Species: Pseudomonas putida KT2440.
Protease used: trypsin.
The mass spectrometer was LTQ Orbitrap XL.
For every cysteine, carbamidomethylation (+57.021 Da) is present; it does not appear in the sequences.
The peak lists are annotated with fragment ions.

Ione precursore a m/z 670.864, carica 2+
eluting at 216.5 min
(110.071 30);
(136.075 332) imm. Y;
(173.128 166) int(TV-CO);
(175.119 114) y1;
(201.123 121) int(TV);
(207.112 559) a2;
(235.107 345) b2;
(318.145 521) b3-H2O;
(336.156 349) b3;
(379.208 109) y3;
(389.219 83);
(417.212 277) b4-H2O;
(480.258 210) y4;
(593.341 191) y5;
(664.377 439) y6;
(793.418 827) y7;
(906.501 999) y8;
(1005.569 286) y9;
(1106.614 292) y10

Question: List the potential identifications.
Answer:
- AYTVIEAITGFR (99%)